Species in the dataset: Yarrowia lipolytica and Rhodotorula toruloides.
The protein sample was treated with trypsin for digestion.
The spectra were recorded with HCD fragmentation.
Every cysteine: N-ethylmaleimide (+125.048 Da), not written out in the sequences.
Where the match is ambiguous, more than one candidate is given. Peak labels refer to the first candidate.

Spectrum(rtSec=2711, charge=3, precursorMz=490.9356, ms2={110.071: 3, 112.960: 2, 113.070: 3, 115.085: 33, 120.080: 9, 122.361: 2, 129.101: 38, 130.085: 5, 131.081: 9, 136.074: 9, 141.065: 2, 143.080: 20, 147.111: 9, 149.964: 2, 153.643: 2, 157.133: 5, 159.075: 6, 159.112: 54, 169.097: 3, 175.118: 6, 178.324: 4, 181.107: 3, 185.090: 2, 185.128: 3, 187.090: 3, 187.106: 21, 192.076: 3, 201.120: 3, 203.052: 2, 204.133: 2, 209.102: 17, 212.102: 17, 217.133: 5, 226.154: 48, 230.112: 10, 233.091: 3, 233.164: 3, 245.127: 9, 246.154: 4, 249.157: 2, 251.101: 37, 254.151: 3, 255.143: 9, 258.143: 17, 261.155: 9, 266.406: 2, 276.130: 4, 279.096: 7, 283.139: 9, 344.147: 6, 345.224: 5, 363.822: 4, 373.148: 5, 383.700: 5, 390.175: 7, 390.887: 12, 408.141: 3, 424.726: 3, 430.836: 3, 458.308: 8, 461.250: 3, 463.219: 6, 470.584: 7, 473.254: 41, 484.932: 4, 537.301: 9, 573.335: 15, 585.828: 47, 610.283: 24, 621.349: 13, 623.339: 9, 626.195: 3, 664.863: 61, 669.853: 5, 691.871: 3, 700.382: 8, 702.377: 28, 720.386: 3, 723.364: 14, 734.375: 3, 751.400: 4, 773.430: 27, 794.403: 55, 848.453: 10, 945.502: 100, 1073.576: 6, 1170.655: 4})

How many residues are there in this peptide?
It has 14 residues.

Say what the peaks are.
115.085: a(2), 120.080: F immonium, 129.101: y(1)-18, 130.085: y(1)-17, 131.081: internal-AS-28, 141.065: internal-AS-18, 143.080: b(2), 147.111: y(1), 159.075: internal-AS, 169.097: internal-AP, 212.102: b(3)-18, 226.154: internal-PK, 230.112: b(3), 255.143: b(6)-17^2+, 258.143: y(2)-18, 283.139: b(4)-18, 424.726: b(9)^2+, 473.254: y(8)^2+, 484.932: precursor-18^3+, 537.301: y(9)^2+, 585.828: y(10)^2+, 621.349: y(11)^2+, 623.339: b(7), 664.863: y(12)^2+, 691.871: y(13)-17^2+, 700.382: y(13)^2+, 734.375: y(6)-17, 751.400: y(6), 848.453: b(9), 945.502: y(8), 1170.655: y(10)

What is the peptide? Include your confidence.
AASAPKPPQFSLEK
Confidence: near certain, 99%

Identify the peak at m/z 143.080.
What appears at m/z 143.080 is b(2), namely the first 2 residues (AA), charge 1+.